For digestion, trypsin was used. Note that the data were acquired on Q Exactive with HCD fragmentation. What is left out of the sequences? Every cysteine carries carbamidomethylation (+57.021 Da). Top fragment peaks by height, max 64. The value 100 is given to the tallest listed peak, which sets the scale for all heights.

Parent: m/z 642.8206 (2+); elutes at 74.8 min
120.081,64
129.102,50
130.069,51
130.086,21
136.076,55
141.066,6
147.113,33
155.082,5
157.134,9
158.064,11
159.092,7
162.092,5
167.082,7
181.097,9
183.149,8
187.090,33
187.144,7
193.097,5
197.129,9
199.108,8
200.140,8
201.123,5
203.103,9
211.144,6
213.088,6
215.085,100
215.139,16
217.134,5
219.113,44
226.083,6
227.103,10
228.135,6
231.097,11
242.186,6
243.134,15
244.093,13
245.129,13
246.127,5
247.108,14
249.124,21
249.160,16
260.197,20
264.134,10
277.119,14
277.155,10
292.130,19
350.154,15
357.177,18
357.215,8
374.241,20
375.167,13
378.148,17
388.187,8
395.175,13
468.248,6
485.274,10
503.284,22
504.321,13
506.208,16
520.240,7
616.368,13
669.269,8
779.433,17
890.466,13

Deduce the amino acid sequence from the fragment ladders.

Precursor at m/z 642.8206 and 2+, hence neutral mass 1283.627 Da.

Beginning at water plus a proton (19.018), read the y ions from the C-terminus:
y1 147.113: +128.095 = K
y2 260.197: +113.084 = L/I
y3 374.241: +114.044 = N
y4 503.284: +129.043 = E
y5 616.368: +113.084 = L/I
y6 779.433: +163.065 = Y
Subtract the last y ion from the whole peptide (MH+): 505.20 = an open gap

b series, read from the N-terminus, beginning at a proton (1.007):
b1 158.064: +157.057 = M with the terminal +26.02
b2 215.085: +57.021 = G
b3 378.148: +163.063 = Y
b4 506.208: +128.060 = Q
b5 669.269: +163.061 = Y

The matched peptide reads [Delta:H(2)C(2)]-MGYQYIENLK and has a calculated mass of 1283.622 Da. Note that the steps do not separate L from I.

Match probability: 90%
Marked peaks: 147.113 (y1); 260.197 (y2); 374.241 (y3); 503.284 (y4); 616.368 (y5); 779.433 (y6); 158.064 (b1); 215.085 (b2); 378.148 (b3); 506.208 (b4); 669.269 (b5); 129.102 (y1-H2O); 130.086 (y1-NH3); 242.186 (y2-H2O); 357.215 (y3-NH3); 485.274 (y4-H2O); 890.466 (y7-NH3); 130.069 (a1); 187.090 (a2); 350.154 (a3); 200.140 (int(NL-CO)); 215.139 (int(IE-CO)); 226.083 (int(EN-H2O)); 228.135 (int(NL)); 243.134 (int(IE)); 244.093 (int(EN)); 249.160 (int(YI-CO)); 264.134 (int(YQ-CO)); 277.155 (int(YI)); 292.130 (int(YQ)); 357.177 (int(IEN)); 520.240 (int(YIEN)); 136.076 (imm Y)